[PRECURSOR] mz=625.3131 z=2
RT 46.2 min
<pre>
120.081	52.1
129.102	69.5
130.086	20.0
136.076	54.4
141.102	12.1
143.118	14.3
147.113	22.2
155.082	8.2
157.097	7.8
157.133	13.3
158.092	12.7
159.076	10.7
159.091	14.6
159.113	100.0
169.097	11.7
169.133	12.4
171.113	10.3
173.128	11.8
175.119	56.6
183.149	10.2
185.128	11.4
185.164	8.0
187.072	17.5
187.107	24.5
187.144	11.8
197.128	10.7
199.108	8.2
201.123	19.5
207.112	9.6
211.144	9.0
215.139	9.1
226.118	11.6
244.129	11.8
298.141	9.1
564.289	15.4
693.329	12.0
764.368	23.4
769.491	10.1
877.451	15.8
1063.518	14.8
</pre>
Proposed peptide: SVGELAENQFR
Est. probability: 99%
Chemical formula: C53H84N16O19 | Backbone bonds with an ion: 7 of 10 | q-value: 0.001 | Observed mass: 1248.612 Da | Residues the ladder does not order: S1-V2, N8-F10
Ions assigned:
120.08: imm. F
129.10: VG-CO internal
157.10: VG internal
157.13: LA-CO internal
158.09: y1-NH3
159.08: GE-CO internal
159.11: a2
169.10: b2-H2O
175.12: y1
185.13: LA internal
187.07: GE internal
187.11: b2
226.12: b3-H2O
244.13: b3
564.29: y4
693.33: y5
764.37: y6
877.45: y7
1063.52: y9

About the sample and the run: The sample: organism: wastewater treatment plant microbial community; extract: total protein, tryptic peptides. The digestion used trypsin. Mass spectrometer Q Exactive Plus, fragmentation HCD.